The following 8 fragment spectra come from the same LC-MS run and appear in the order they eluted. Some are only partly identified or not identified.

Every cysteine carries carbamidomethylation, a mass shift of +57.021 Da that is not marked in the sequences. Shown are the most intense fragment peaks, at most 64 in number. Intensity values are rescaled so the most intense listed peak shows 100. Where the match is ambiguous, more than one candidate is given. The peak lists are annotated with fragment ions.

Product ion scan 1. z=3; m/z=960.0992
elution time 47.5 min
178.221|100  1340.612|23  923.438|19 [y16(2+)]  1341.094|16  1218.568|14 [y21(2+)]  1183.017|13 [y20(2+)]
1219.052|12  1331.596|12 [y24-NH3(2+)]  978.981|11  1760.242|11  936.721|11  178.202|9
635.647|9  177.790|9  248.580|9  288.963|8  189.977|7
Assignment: AQDGAAMEMQPLKSEEGGDGDEKDK(+114.04)K (prob. 0.20); alternatively AQDGAAMEMQPLKSEEGGDGDEK(+114.04)DKK (prob. 0.20); alternatively AQDGAAMEMQPLK(+114.04)SEEGGDGDEKDKK (prob. 0.10); alternatively AQDGAAMEMQPLKSEEGGDGDEKDKK(+114.04) (prob. 0.10)
These differ only in where the modification sits.

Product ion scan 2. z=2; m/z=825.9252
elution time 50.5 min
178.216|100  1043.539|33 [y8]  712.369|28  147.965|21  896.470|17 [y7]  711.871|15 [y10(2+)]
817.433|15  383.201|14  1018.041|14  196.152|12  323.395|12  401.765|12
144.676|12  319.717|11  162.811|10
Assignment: LDHK(+114.04)FDLMYAKR (prob. 0.90)
Modified residues: a diglycine remnant of ubiquitin on K4
Cleavages seen: 3 of 11
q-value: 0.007

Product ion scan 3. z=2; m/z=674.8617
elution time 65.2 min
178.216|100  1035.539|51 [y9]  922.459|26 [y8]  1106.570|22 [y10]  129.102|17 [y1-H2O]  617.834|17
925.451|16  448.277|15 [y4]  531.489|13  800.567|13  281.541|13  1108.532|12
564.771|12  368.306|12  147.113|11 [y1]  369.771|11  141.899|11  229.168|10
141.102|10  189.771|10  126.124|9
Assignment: K(+114.04)ALDDMISTLK (prob. 0.99)
Modified residues: a diglycine remnant of ubiquitin on K1
Cleavages seen: 5 of 10
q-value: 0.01
Taxon: Homo sapiens

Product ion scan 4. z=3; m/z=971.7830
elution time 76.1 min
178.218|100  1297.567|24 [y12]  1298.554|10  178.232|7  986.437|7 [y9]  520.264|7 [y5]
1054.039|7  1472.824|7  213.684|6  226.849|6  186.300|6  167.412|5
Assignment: IDPTVTMMQVEEK(+114.04)PDVTYSDVGGCK (prob. 0.60)

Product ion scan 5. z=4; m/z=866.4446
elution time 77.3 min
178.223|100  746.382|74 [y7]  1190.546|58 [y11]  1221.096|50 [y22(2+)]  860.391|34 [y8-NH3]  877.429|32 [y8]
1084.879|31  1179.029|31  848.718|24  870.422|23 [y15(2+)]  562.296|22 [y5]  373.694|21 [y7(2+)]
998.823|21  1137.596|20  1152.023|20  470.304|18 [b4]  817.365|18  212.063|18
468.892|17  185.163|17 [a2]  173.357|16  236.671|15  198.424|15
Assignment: VLKEPVNLEGDDTSLIHGK(+114.04)IPSEMPSPNFGK (prob. 0.55)

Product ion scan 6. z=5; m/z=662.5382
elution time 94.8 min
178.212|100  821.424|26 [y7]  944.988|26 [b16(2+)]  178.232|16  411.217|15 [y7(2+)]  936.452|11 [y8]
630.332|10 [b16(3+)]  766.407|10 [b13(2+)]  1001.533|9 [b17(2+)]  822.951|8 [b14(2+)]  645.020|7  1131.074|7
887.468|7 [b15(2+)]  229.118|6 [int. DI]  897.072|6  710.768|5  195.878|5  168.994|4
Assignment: KTELGAKAFK(+114.04)DIDIEDLEELDPDFIMAK (prob. 0.35); alternatively KTELGAK(+114.04)AFKDIDIEDLEELDPDFIMAK (prob. 0.30); alternatively K(+114.04)TELGAKAFKDIDIEDLEELDPDFIMAK (prob. 0.25)
These differ only in where the modification sits.
Taxon: Homo sapiens

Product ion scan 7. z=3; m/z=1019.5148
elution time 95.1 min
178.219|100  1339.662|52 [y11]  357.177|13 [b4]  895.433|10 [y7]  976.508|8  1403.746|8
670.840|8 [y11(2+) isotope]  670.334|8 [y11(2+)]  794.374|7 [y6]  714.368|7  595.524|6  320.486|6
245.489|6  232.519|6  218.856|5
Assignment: (+42.01)-SGGLAPSK(+114.04)STVYVSNLPFSLTNNDLYR (prob. 0.60)

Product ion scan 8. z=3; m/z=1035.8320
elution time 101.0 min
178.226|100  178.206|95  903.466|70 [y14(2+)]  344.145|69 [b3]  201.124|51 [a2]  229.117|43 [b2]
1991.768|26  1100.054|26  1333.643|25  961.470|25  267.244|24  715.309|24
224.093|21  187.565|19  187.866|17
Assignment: DIDIEDLEELDPDFIM(+15.99)AKQVEQLEK(+114.04) (prob. 0.30); alternatively DIDIEDLEELDPDFIM(+15.99)AK(+114.04)QVEQLEK (prob. 0.30)
These differ only in where the modification sits.

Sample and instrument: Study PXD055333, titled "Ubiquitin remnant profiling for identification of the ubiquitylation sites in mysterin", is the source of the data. The analysed material came from Homo sapiens. Sample details: strain: HEK293T; material: cells; genotype: mysterin ATPase mutant (K2426A/K2775A) overexpression; extract: K-ε-GG ubiquitin remnant peptide enrichment. Digestion enzyme: trypsin. Run on Orbitrap Fusion Lumos, fragmented with HCD.